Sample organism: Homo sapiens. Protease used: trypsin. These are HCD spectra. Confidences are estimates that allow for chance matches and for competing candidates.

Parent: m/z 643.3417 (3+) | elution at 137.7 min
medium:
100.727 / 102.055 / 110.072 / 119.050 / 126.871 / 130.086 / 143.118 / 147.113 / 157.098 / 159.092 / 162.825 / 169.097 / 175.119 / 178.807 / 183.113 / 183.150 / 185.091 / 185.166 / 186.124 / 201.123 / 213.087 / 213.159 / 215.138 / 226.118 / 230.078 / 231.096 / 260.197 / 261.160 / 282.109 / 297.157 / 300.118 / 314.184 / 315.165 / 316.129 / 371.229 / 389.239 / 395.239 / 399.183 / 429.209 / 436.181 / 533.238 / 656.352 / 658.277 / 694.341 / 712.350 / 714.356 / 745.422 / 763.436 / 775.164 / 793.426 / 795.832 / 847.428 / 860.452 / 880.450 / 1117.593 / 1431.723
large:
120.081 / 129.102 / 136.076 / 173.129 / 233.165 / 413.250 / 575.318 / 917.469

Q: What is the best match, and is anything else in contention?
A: ANKVPDSVSLGN(deam)GIWELK
Confidence in the match: 0.99

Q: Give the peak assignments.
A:
102.06 imm E
129.10 y1-H2O
130.09 y1-NH3
147.11 y1
159.09 imm W
230.08 int(GN(deam)G)
260.20 y2
282.11 int(PDS-H2O)
297.16 b3-NH3
300.12 int(PDS)
314.18 b3
371.23 y3-H2O
389.24 y3
395.24 b4-H2O
413.25 b4
575.32 y4
745.42 y6
793.43 b8-H2O
860.45 y7
880.45 b9-H2O
917.47 y8
1117.59 y10

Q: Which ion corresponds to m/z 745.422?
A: Ion: y6. m/z: 745.422. Corresponds to the last 6 residues (GIWELK), charge 1+.

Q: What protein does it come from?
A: Cytoplasmic tyrosine-protein kinase BMX (BMX, P51813), residues 396 to 413.

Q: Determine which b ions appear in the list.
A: b3 and b4.